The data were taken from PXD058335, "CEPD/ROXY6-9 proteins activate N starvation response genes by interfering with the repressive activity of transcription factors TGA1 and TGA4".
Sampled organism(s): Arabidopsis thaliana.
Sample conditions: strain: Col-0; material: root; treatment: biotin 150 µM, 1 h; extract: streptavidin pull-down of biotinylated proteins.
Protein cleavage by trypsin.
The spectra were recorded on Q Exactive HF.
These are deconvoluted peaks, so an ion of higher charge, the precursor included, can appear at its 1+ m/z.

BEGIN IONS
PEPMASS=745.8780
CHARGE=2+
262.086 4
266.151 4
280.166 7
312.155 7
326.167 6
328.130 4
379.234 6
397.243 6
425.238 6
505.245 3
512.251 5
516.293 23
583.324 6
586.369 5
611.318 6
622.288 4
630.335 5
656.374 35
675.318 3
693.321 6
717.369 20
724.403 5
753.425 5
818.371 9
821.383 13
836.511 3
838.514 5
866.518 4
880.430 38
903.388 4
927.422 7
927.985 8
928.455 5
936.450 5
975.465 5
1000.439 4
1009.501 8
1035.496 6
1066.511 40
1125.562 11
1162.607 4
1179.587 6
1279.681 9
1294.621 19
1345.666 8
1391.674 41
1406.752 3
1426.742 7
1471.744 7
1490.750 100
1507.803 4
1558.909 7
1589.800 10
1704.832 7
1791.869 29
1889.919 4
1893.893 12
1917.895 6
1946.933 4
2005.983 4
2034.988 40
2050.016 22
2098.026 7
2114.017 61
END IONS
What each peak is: y4 at 516.293 | y5 at 630.335 | y6 at 717.369 | y7 at 880.430 | y8 at 1066.511 | y9 at 1179.587 | y10 at 1294.621 | y11 at 1391.674 | b3 at 312.155 | b4 at 425.238 | b5 at 611.318 | b8 at 975.465 | a4 at 397.243 | a5 at 583.324 | prec at 1490.750 | internal-PS(fo)IW at 512.251 | internal-PS(fo)IWY at 675.318
Matches:
  VPS(fo)IWYSNPPFR - strong
Theoretical neutral mass: 1489.7354 Da; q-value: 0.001; Neutral mass: 1489.741 Da